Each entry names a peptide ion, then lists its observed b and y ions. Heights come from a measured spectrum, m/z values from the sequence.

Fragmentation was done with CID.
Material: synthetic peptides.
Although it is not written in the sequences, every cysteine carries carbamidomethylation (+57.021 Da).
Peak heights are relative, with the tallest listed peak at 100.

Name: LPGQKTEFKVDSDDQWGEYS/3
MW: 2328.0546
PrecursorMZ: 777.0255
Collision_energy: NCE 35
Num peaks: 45
268.166 1 b(3)
269.113 5 y(2)
313.187 1 b(6)++
377.708 1 b(7)++
396.224 1 b(4)
398.156 1 y(3)
451.243 1 b(8)++
455.177 1 y(4)
515.290 2 b(9)++
524.319 1 b(5)
564.824 2 b(10)++
622.338 4 b(11)++
625.367 1 b(6)
641.257 3 y(5)
665.854 1 b(12)++
714.799 1 y(12)++
723.367 3 b(13)++
754.409 1 b(7)
769.315 1 y(6)
780.881 1 b(14)++
788.334 1 y(13)++
844.910 7 b(15)++
852.855 1 y(14)++
884.342 1 y(7)
901.478 1 b(8)
903.379 1 y(15)++
937.950 28 b(16)++
966.460 8 b(17)++
967.426 2 y(16)++
999.369 1 y(8)
1029.573 1 b(9)
1030.982 100 b(18)++
1031.455 100 y(17)++
1059.966 2 y(18)++
1086.401 1 y(9)
1108.493 1 y(19)++
1112.513 9 b(19)++
1128.641 1 b(10)
1201.428 1 y(10)
1243.668 1 b(11)
1300.496 1 y(11)
1330.700 1 b(12)
1445.727 1 b(13)
1560.754 1 b(14)
1575.660 1 y(13)

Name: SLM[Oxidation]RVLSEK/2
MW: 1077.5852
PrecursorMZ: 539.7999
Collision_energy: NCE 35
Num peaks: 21
201.123 10 b(2)
276.155 15 y(2)
288.174 2 y(5)++
302.168 1 b(5)++
348.159 2 b(3)
358.710 1 b(6)++
363.187 83 y(3)
366.224 2 y(6)++
402.226 2 b(7)++
439.742 41 y(7)++
466.747 11 b(8)++
476.271 28 y(4)
496.284 6 y(8)++
504.260 17 b(4)
575.340 17 y(5)
603.328 27 b(5)
716.412 100 b(6)
731.441 14 y(6)
803.444 34 b(7)
878.476 18 y(7)
932.487 92 b(8)

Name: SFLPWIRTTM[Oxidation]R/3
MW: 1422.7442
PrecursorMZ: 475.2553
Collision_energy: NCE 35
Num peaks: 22
175.119 1 y(1)
235.108 31 b(2)
322.154 1 y(2)
340.679 1 y(5)++
348.192 17 b(3)
397.221 16 y(6)++
423.202 1 y(3)
445.245 1 b(4)
450.758 1 b(7)++
490.261 1 y(7)++
501.282 1 b(8)++
524.250 1 y(4)
538.787 96 y(8)++
551.806 1 b(9)++
595.329 100 y(9)++
625.324 1 b(10)++
631.324 1 b(5)
668.863 3 y(10)++
680.351 1 y(5)
744.408 1 b(6)
793.435 1 y(6)
900.509 1 b(7)

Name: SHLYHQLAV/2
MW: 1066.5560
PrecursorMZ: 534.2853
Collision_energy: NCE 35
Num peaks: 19
189.123 2 y(2)
225.098 5 b(2)
251.126 1 b(4)++
284.166 1 y(5)++
302.207 1 y(3)
338.182 3 b(3)
383.685 12 b(6)++
430.266 1 y(4)
440.227 36 b(7)++
475.746 100 b(8)++
490.769 1 y(8)++
501.246 2 b(4)
567.325 2 y(5)
638.305 4 b(5)
730.388 4 y(6)
766.363 4 b(6)
843.472 8 y(7)
879.447 7 b(7)
950.484 2 b(8)